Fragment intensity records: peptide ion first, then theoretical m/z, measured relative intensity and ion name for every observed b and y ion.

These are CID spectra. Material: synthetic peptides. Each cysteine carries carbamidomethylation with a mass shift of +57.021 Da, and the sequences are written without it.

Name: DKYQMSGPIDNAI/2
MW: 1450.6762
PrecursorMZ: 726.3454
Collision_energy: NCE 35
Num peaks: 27
244.129 4 b2
317.182 1 y3
377.165 1 b6++
407.193 4 b3
432.209 5 y4
454.203 1 b8++
535.251 5 b4
545.293 4 y5
568.258 5 b10++
625.280 19 b11++
642.346 14 y6
660.798 100 b12++
666.292 12 b5
668.832 75 y12++
699.367 24 y7
753.324 9 b6
786.399 14 y8
810.345 10 b7
907.398 2 b8
917.440 16 y9
1020.482 10 b9
1045.498 4 y10
1135.509 3 b10
1208.562 5 y11
1249.552 2 b11
1320.589 1 b12
1336.657 1 y12

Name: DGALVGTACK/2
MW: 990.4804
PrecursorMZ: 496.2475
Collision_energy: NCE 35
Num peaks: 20
147.113 1 y1
173.056 5 b2
244.093 26 b3
307.143 3 y2
318.163 1 y6++
357.177 33 b4
374.705 2 y7++
378.181 5 y3
410.223 4 y8++
456.245 61 b5
479.228 10 y4
513.267 4 b6
536.250 100 y5
614.314 3 b7
635.318 65 y6
685.352 2 b8
748.402 20 y7
819.439 1 y8
845.382 5 b9
876.461 1 y9

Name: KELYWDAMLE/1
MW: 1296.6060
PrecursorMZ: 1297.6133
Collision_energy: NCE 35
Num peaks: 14
371.229 1 b3
392.185 1 y3
463.222 1 y4
534.292 2 b4
578.249 2 y5
720.372 11 b5
764.328 2 y6
835.398 30 b6
906.436 16 b7
927.392 2 y7
1037.476 57 b8
1040.476 1 y8
1150.560 100 b9
1169.518 1 y9

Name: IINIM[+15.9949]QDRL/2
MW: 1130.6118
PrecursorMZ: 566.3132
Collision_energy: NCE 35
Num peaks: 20
227.175 20 b2
266.148 1 y4++
288.203 8 y2
339.666 1 y5++
341.218 25 b3
396.208 2 y6++
403.230 9 y3
453.229 39 y7++
454.302 10 b4
500.766 37 b8++
509.771 15 y8++
531.289 20 y4
601.338 8 b5
678.324 48 y5
729.396 4 b6
791.408 23 y6
844.423 6 b7
905.451 100 y7
1000.524 1 b8
1018.535 2 y8

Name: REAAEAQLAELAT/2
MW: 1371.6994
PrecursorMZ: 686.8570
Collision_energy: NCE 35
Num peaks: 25
286.151 2 b2
304.187 1 y3
357.188 1 b3
378.685 1 b7++
428.225 1 b4
433.229 1 y4
435.227 1 b8++
470.746 2 b9++
504.266 2 y5
535.267 17 b10++
557.268 2 b5
591.809 60 b11++
617.350 2 y6
627.328 100 b12++
745.409 1 y7
756.363 3 b7
816.446 1 y8
869.448 4 b8
940.485 5 b9
945.489 1 y9
1016.526 1 y10
1069.527 9 b10
1087.563 1 y11
1182.611 4 b11
1253.648 1 b12

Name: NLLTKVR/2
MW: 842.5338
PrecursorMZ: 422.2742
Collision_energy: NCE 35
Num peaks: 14
175.119 7 y1
228.134 20 b2
252.169 1 y4++
274.187 7 y2
308.711 16 y5++
341.218 22 b3
365.253 12 y6++
402.282 8 y3
442.266 4 b4
503.330 58 y4
570.361 1 b5
616.414 100 y5
669.429 3 b6
729.498 1 y6

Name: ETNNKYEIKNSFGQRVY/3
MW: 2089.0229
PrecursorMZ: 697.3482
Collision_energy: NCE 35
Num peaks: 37
281.150 2 y2
283.158 1 y4++
294.143 3 b5++
345.140 1 b3
428.719 1 y7++
437.251 7 y3
440.196 1 b7++
459.183 7 b4
485.741 4 y8++
549.788 24 y9++
560.785 7 b9++
565.309 6 y4
587.278 2 b5
606.330 100 y10++
617.807 6 b10++
622.331 69 y5
661.323 18 b11++
734.857 5 b12++
750.342 1 b6
752.383 32 y12++
763.368 2 b13++
769.399 32 y6
816.431 12 y13++
827.397 4 b14++
856.431 31 y7
873.452 8 y14++
879.384 21 b7
905.448 4 b15++
930.474 16 y15++
954.982 8 b16++
970.474 52 y8
980.997 4 y16++
992.468 13 b8
1098.569 7 y9
1120.563 3 b9
1211.653 1 y10
1340.696 1 y11

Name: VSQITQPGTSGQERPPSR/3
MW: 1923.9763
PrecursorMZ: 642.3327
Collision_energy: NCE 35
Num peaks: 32
187.108 1 b2
262.151 1 y2
306.682 1 y5++
315.166 5 b3
359.204 1 y3
371.204 1 y6++
428.250 9 b4
435.233 1 y7++
456.257 1 y4
463.744 1 y8++
507.260 2 y9++
529.298 4 b5
586.294 3 y11++
612.358 2 y5
634.821 100 y12++
657.357 12 b6
698.850 35 y13++
741.400 1 y6
749.374 98 y14++
754.409 1 b7
783.897 1 b15++
805.916 50 y15++
811.431 1 b8
832.424 1 b16++
869.945 16 y16++
912.479 1 b9
913.461 6 y17++
926.480 1 y8
999.511 1 b10
1056.532 1 b11
1184.591 1 b12
1268.634 1 y12